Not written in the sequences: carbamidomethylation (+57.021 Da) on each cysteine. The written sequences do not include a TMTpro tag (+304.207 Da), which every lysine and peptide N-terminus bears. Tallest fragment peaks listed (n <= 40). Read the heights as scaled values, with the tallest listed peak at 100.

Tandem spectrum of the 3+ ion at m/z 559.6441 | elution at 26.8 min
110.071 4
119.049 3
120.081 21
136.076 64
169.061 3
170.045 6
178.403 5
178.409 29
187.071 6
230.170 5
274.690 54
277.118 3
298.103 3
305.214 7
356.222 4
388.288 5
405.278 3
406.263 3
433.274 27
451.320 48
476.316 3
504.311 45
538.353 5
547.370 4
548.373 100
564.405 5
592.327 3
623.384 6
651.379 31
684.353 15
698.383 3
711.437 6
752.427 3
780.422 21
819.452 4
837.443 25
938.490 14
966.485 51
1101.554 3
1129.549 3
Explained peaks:
120.08,Imm-F
136.08,Imm-Y
169.06,int(EG-18)
187.07,int(EG)
274.69,y2^2+
277.12,int(FE)
305.21,tag ion
356.22,y3^2+
405.28,a1
433.27,b1
451.32,y1
476.32,a2
504.31,b2
548.37,y2
623.38,a3
651.38,b3
711.44,y3
752.43,a4
780.42,b4
837.44,b5
938.49,a6
966.49,b6
1101.55,a7
1129.55,b7
Candidates:
  QAFEGEYPK (99%)
PTMs: only the fixed ones
Chemical formula: C65[13C]14H119N13[15N]4O22
Bond coverage: 8 of 8
Measured neutral mass: 1675.910 Da
Residues whose order the peaks leave open: none

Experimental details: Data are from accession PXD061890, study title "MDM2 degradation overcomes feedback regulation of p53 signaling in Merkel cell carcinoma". The sample comes from Homo sapiens. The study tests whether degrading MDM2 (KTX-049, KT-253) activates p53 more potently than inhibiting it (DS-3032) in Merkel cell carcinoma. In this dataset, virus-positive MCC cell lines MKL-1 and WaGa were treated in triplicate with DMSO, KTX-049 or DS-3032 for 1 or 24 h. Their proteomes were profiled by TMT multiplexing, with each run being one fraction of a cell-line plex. Proteins were subjected to digestion with trypsin. Acquisition: HCD on Orbitrap Fusion Lumos.